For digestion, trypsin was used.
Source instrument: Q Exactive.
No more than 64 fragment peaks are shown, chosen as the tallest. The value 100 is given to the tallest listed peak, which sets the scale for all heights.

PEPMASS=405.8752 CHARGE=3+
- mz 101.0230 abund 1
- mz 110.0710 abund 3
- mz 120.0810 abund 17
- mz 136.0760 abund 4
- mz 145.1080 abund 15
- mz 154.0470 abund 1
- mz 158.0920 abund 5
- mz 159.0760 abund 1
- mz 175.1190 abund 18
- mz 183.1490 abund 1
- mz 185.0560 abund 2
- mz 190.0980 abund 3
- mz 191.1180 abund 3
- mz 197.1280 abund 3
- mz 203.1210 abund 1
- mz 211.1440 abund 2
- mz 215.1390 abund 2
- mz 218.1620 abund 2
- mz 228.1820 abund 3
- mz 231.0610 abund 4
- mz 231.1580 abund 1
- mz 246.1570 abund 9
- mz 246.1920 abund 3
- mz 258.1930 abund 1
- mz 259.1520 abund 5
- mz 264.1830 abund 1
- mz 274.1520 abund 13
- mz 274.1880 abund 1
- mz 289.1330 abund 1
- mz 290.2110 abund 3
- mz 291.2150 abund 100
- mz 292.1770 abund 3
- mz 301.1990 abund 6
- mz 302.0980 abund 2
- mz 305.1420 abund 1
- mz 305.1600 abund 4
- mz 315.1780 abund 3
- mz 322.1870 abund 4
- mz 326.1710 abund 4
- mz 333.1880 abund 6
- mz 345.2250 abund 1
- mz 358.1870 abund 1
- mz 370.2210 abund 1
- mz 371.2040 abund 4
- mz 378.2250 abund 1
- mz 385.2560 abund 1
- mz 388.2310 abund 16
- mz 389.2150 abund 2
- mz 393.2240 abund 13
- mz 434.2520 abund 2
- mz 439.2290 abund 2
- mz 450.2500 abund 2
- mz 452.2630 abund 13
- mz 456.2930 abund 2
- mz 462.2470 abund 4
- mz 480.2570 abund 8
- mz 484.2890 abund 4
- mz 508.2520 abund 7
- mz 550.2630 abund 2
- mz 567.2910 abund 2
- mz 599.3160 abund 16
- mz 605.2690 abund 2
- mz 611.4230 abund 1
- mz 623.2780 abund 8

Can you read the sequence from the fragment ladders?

The precursor sits at m/z 405.8752 with charge 3+, so the neutral mass is 1214.604 Da.

y ions read from the C-terminal end; the starting point is water plus a proton (19.018):
y1 175.1190: +156.1012 = R
y2 322.1870: +147.0680 = F
y3 393.2240: +71.0370 = A
y4 508.2520: +115.0280 = D
y5 623.2780: +115.0260 = D
Last y ion to MH+: 592.33 = an open gap

b ladder, read from the N-terminal end, beginning with a proton (1.007):
b1 246.1570: +245.1497 = T with the terminal +144.10
b2 333.1880: +87.0310 = S
b3 480.2570: +147.0690 = F

Across the two ladders, b 480.2570 to the complement of y 623.2780: 113.08 = L/I

The peptide comes out as (+144.10)-TSFLDDAFR, calculated mass 1214.605 Da. The masses do not tell L from I, so that choice is not read from the ladders.

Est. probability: 0.99
Identified fragments: 120.08 -> immonium F, 145.11 -> whole tag, 158.09 -> y1-NH3, 175.12 -> y1, 218.16 -> a1, 246.16 -> b1, 302.10 -> internal DDA, 305.16 -> y2-NH3, 315.18 -> b2-H2O, 322.19 -> y2, 333.19 -> b2, 393.22 -> y3, 452.26 -> a3, 462.25 -> b3-H2O, 480.26 -> b3, 508.25 -> y4, 605.27 -> y5-H2O, 623.28 -> y5